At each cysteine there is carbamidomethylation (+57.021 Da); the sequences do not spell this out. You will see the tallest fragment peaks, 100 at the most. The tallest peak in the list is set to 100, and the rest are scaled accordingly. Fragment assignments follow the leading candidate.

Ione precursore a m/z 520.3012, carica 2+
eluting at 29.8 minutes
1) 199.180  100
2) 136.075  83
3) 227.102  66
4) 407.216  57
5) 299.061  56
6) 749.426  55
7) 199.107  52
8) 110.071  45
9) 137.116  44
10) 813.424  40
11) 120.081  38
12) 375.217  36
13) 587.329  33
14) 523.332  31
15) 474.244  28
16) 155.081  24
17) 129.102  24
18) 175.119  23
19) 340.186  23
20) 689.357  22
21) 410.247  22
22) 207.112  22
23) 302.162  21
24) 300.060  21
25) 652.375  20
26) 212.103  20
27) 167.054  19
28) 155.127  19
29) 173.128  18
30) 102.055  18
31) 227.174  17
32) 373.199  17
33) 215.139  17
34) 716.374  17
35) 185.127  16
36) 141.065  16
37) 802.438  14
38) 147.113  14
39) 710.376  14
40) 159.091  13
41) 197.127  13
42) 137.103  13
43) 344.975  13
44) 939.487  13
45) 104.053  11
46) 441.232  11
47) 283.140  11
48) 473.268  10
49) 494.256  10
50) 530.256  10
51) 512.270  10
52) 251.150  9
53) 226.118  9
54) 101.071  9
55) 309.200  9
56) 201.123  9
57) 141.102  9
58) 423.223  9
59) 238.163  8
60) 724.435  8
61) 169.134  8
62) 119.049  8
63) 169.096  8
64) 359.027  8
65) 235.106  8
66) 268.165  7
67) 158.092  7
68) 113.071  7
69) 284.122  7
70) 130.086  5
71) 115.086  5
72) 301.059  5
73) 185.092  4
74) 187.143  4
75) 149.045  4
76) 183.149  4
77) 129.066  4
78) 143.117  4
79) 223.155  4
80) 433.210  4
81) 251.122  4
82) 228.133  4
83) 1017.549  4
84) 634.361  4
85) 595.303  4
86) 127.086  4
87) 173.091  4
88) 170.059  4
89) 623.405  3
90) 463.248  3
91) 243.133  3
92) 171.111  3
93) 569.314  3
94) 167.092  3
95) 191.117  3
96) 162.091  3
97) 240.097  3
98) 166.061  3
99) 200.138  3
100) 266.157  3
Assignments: y1 (155.127); y2 (302.162); y3 (373.199); y4 (474.244); y5 (587.329); y6 (716.374); y7 (813.424); y7^2+ (407.216); b2 (227.174); y1-H2O (137.116); y2-CH4SO (238.163); y3-CH4SO (309.200); y4-CH4SO (410.247); y5-CH4SO (523.332); y5-H2O (569.314); y6-CH4SO (652.375); y7-CH4SO (749.426); y7-CH4SO^2+ (375.217); a2 (199.180); internal IPE (340.186); internal ITAM(ox) (433.210); internal PEIT (441.232); internal PEITA (512.270); immonium E (102.055); immonium M (104.053)
Call: IIPEITAM(ox)K(+8) (prob. 99%)
Modified residues: oxidation on M8 and a heavy SILAC label on K9 | Calculated monoisotopic mass: 1038.5875 Da | Backbone bonds with an ion: 7 of 8 | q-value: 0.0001 | Source protein: DNA topoisomerase 2-beta (TOP2B, Q02880) | Measured neutral mass: 1038.588 Da | Order not fixed by the main ion series: none

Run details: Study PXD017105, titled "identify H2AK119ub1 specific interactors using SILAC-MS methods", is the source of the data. Biological source: Homo sapiens. Conditions of this sample: strain: HEK293T; material: nuclear extract pull-down; extract: mononucleosome pull-down, in-gel digest; bait: H2AK119ub1 mononucleosome and unmodified H2A mononucleosome mixed. Enzymatic digestion was performed using trypsin. Fragmentation: HCD; instrument: Q Exactive.